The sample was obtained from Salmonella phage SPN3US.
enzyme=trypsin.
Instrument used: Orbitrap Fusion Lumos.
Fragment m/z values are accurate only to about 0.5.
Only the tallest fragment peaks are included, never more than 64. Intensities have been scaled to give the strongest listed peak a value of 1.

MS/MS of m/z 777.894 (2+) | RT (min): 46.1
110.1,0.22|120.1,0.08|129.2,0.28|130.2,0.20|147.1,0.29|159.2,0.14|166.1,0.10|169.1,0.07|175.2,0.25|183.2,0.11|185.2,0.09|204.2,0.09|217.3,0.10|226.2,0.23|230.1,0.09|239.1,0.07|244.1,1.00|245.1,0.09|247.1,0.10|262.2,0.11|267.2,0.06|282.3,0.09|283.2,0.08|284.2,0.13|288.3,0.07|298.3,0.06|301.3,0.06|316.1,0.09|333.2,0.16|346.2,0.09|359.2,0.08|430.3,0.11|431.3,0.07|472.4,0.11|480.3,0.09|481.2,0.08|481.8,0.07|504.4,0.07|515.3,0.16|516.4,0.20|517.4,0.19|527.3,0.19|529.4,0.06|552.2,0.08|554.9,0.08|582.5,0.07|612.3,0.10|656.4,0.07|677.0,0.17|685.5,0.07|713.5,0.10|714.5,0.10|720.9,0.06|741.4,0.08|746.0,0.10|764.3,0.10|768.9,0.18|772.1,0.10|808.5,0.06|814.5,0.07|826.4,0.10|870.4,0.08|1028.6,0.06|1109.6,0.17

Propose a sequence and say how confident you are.
  TTPFTHETLPADPK (confidence 99%)

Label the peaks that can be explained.
- 147.1: y_1
- 244.1: y_2
- 359.2: y_3
- 430.3: y_4
- 527.3: y_5
- 741.4: y_7
- 870.4: y_8
- 504.4: y_9^2
- 554.9: y_10^2
- 677.0: y_12^2
- 685.5: b_6
- 814.5: b_7
- 1028.6: b_9
- 656.4: b_12^2
- 129.2: y_1-H2O
- 226.2: y_2-H2O
- 185.2: b_2-H2O
- 282.3: b_3-H2O
- 175.2: a_2
- 768.9: p-H2O^2
- 110.1: Imm-H
- 120.1: Imm-F

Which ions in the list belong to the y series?
y1, y2, y3, y4, y5, y7, y8, y9, y10 and y12.

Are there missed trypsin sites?
None present.

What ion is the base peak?
m/z 244.1 = y_2; the last 2 residues (PK), charge 1+.